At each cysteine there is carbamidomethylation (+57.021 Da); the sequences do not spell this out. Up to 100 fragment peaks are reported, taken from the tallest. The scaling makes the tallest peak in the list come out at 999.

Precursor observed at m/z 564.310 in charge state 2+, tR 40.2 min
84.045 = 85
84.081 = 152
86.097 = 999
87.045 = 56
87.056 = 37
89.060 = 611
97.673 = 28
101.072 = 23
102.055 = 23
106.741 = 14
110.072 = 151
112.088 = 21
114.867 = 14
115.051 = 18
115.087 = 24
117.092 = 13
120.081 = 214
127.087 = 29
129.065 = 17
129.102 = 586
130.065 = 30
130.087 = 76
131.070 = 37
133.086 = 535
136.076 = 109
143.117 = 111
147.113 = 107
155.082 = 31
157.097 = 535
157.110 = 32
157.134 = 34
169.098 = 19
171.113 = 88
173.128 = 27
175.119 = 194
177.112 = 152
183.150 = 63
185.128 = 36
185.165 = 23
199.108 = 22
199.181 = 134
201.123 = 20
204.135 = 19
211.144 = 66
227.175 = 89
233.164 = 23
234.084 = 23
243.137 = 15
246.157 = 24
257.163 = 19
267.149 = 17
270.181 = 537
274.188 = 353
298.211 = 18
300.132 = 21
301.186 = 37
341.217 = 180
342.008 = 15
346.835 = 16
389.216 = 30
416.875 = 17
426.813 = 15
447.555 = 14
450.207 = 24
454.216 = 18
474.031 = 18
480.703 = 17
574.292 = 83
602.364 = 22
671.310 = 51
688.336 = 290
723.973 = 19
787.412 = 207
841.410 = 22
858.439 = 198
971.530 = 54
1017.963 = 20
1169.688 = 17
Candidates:
  [Carbamyl]-ILAVNGQDVR (confident)
Theoretical neutral mass: 1126.6095 Da
Explained intensity: 59%
Bonds covered: 8 of 9
Precursor neutral mass: 1126.605 Da
Order not fixed by the main ion series: G6-Q7
Fragment annotation: 84.05 is Q-NH3 immonium | 86.10 is L/I immonium | 87.06 is N immonium | 101.07 is Q immonium | 112.09 is R-NH3 immonium | 129.10 is a(1) | 143.12 is int. AV-CO | 157.10 is b(1) | 157.11 is y(1)-H2O | 157.13 is int. LA-CO | 171.11 is int. AV | 175.12 is y(1) | 185.13 is int. LA | 257.16 is y(2)-NH3 | 270.18 is b(2) | 274.19 is y(2) | 300.13 is int. NGQ | 341.22 is b(3) | 389.22 is y(3) | 574.29 is y(5) | 671.31 is y(6)-NH3 | 688.34 is y(6) | 787.41 is y(7) | 841.41 is y(8)-NH3 | 858.44 is y(8) | 971.53 is y(9)

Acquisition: Material from Homo sapiens was analysed. Sample conditions: material: lung tissue; clinical group: lung squamous cell carcinoma tumor; method: label-free LC-MS/MS, Q Exactive, basic reversed-phase fractionation; fraction: bRPLC fraction 11. Digest: trypsin. The method of fragmentation was HCD.